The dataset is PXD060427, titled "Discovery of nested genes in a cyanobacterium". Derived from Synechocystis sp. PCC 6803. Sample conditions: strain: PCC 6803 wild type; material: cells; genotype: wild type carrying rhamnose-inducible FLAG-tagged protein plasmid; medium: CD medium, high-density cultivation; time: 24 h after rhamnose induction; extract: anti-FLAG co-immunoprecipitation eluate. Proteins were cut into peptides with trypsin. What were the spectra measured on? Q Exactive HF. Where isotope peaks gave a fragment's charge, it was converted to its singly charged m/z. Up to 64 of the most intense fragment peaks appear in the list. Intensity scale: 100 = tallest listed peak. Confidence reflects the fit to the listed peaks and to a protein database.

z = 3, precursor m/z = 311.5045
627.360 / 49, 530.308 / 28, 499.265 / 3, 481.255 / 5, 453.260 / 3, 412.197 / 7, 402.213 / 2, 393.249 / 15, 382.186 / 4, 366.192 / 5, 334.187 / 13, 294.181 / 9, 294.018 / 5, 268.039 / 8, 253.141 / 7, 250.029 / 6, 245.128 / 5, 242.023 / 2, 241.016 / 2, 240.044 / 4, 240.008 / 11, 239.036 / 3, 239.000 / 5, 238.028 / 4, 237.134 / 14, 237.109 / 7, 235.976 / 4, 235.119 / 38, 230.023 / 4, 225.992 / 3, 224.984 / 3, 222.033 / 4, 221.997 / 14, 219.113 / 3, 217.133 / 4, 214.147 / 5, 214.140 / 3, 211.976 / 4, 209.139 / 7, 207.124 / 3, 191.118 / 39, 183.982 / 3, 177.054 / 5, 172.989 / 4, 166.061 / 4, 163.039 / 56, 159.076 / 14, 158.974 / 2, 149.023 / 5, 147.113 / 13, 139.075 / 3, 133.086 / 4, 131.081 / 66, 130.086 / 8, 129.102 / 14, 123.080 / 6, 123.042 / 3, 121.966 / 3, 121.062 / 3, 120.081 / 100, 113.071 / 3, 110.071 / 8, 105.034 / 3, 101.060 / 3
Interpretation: SAFPHVFK (confidence 0.99)
PTMs: none; Error: +0.1 ppm; Bonds covered: 6 of 7; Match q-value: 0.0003; Residues the ladder does not order: S1-A2
Annotated peaks:
- 120.08: imm(F)
- 131.08: a2
- 627.36: y5
- 191.12: AF-CO internal
- 235.12: PH internal
- 530.31: y4
- 393.25: y3
- 129.10: y1-H2O
- 159.08: b2
- 237.13: HV internal
- 334.19: PHV internal
- 147.11: y1
- 294.18: y2
- 130.09: y1-NH3
- 110.07: imm(H)
- 209.14: HV-CO internal
- 481.26: FPHV internal
- 245.13: FP internal
- 382.19: FPH internal
- 217.13: FP-CO internal
- 207.12: PH-CO internal
- 219.11: AF internal